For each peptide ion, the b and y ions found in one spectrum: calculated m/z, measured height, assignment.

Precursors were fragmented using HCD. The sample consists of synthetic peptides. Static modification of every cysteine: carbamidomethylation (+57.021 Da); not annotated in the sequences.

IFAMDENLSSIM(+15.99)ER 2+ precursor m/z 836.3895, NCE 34
175.119 [999] y1
261.160 [816] b2
304.162 [113] y2
332.197 [501] b3
451.197 [103] y3
651.313 [144] y5
738.345 [604] y6
851.429 [186] y7
965.472 [366] y8
1094.515 [183] y9
1209.542 [429] y10
1340.582 [256] y11
1411.619 [268] y12

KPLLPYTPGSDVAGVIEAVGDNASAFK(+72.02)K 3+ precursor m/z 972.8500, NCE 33
147.113 [258] y1
339.239 [83] b3
347.229 [347] y2
452.323 [439] b4
494.297 [256] y3
565.334 [209] y4
585.314 [75] b11^2
634.848 [58] b12^2
652.366 [278] y5
670.366 [69] b13^2
698.877 [253] b14^2
723.404 [66] y6
748.411 [114] b15^2
813.487 [274] b7
837.446 [143] y7
952.473 [251] y8
1009.495 [999] y9
1052.531 [145] y21^2
1108.563 [402] y10
1169.620 [144] b11
1179.600 [354] y11
1268.688 [136] b12
1308.643 [353] y12
1339.726 [155] b13
1396.747 [334] b14
1421.727 [137] y13
1495.816 [284] b15
1577.817 [80] y15

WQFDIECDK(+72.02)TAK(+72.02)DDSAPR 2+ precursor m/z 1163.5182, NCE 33
175.119 [486] y1
272.172 [490] y2
315.145 [999] b2
343.209 [155] y3
430.241 [821] y4
545.268 [512] y5
577.241 [291] b4
660.295 [412] y6
860.411 [280] y7
931.448 [762] y8
1032.496 [897] y9
1232.612 [593] y10
1347.639 [460] y11

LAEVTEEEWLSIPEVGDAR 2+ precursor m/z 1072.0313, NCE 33
175.119 [999] y1
185.128 [237] b2
246.156 [539] y2
314.171 [429] b3
517.273 [146] y5
743.368 [695] y7
943.484 [361] y9
1056.568 [207] y10

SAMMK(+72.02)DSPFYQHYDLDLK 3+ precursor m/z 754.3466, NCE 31
147.113 [851] y1
159.076 [617] b2
260.197 [999] y2
290.117 [765] b3
302.171 [39] y5^2
311.140 [59] b5^2
375.224 [180] y3
421.157 [63] b4
452.232 [248] y7^2
488.308 [122] y4
534.230 [101] b9^2
603.335 [312] y5
671.327 [85] y10^2
719.854 [866] y11^2
748.321 [82] b12^2
763.370 [416] y12^2
766.398 [257] y6
820.883 [407] y13^2
823.332 [14] b7
903.457 [500] y7
920.941 [592] y14^2
986.461 [252] y15^2
1001.422 [39] b16^2
1031.516 [138] y8
1051.982 [75] y16^2
1067.454 [25] b9
1341.647 [59] y10
1438.700 [75] y11
1495.634 [21] b12
1525.732 [34] y12

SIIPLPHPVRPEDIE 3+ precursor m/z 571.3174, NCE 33
148.060 [31] y1
201.123 [422] b2
261.145 [6] y2
314.207 [32] b3
477.748 [18] y8^2
546.278 [142] y9^2
594.804 [316] y10^2
602.267 [13] y5
651.346 [34] y11^2
699.872 [197] y12^2
756.414 [120] y13^2
758.368 [23] y6
857.436 [17] y7
954.489 [999] y8
1091.548 [86] y9
1188.601 [279] y10
1301.685 [36] y11
1398.738 [5] y12

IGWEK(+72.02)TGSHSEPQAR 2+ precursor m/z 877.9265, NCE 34
171.113 [107] b2
175.119 [707] y1
246.156 [95] y2
471.267 [963] y4
486.235 [112] b4
535.255 [132] y10^2
600.310 [152] y5
635.313 [320] y11^2
687.342 [361] y6
691.323 [108] b12^2
699.834 [146] y12^2
792.874 [164] y13^2
821.384 [215] y14^2
824.401 [335] y7
911.433 [208] y8
968.454 [722] y9
1068.511 [116] b9
1069.502 [999] y10
1269.618 [443] y11
1284.585 [110] b11
1398.661 [301] y12

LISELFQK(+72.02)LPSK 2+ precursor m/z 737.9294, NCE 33
147.113 [286] y1
227.175 [441] b2
234.145 [149] y2
314.207 [211] b3
331.198 [999] y3
443.250 [184] b4
444.282 [331] y4
460.266 [34] y7^2
644.398 [168] y5
772.456 [289] y6
919.525 [466] y7
1032.609 [218] y8
1161.651 [89] y9
1248.683 [571] y10